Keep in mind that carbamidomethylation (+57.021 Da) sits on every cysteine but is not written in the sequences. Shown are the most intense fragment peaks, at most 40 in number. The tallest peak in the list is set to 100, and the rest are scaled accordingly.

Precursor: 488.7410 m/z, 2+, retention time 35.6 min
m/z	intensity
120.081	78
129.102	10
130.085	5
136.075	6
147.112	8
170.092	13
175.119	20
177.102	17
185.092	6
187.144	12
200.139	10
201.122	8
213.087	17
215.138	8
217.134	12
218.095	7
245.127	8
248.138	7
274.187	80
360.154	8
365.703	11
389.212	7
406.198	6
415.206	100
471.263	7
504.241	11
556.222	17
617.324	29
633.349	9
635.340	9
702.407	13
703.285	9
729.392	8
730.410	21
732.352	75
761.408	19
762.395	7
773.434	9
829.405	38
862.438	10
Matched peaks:
mz,ion
120.081,imm(F)
175.119,y1
185.092,internal-PD-CO
213.087,internal-PD
217.134,a2
245.127,b2
274.187,y2
360.154,b3
389.212,y3
406.198,y7-H2O²⁺
415.206,y7²⁺
504.241,y4
556.222,internal-PDLDD
617.324,y5
703.285,b6
732.352,y6
829.405,y7
Candidates, best first:
#1 FPDLDDVR (confidence 99%)
Formula: C43H65N11O15
Calculated monoisotopic mass: 975.4662 Da
Precursor mass error: +1.3 ppm
Share of listed intensity explained: 69%
Bond coverage: 7 of 7
Precursor neutral mass: 975.467 Da
Stretches of unproven order: none

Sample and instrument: The sample originates from Scophthalmus maximus. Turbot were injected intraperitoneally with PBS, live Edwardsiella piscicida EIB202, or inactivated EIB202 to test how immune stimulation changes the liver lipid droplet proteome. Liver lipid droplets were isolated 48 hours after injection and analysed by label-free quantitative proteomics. Experimental condition: material: liver lipid droplets; time: 48 hours post-injection; treatment: PBS injection (control). The sample was digested using trypsin. Instrument: Q Exactive HF; fragmentation: HCD.